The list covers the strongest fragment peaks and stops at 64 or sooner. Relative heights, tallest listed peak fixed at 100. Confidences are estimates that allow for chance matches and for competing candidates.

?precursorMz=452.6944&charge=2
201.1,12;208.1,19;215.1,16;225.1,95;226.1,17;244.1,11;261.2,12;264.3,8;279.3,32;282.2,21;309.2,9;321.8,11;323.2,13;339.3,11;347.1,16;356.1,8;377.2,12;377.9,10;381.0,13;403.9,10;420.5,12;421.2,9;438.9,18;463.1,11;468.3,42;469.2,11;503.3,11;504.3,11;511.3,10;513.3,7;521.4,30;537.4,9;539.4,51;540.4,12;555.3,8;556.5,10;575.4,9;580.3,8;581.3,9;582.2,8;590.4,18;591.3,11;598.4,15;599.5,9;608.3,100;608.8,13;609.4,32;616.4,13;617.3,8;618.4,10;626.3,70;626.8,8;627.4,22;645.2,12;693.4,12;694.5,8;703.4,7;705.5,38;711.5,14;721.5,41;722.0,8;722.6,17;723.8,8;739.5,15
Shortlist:
1. SHGGEASIM[Oxidation], probability 0.99
PTMs: oxidation on M9; Bonds covered: 7 of 8; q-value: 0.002; Organism: Arabidopsis thaliana; Observed mass: 903.374 Da; Cleavage: one end was not made by the enzyme; Order not fixed by the main ion series: S1-H2
Peak assignments: 279.3 y2, 225.1 b2, 282.2 b3, 339.3 b4, 468.3 b5, 539.4 b6, 626.3 b7, 739.5 b8, 261.2 y2-H2O, 264.3 b3-H2O, 721.5 b8-H2O, 469.2 b5 13C, 540.4 b6 13C

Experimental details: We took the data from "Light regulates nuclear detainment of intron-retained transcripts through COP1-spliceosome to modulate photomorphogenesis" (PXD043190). Sample origin: Arabidopsis thaliana. The sample: genotype: DCS4 overexpression (Flag tag); treatment: immunoprecipitation bait DCS4 (Flag tag). Enzyme: trypsin. The instrument in this experiment was Orbitrap Fusion; ions were fragmented by HCD. Low-resolution MS/MS; allow 0.5 m/z on fragment masses.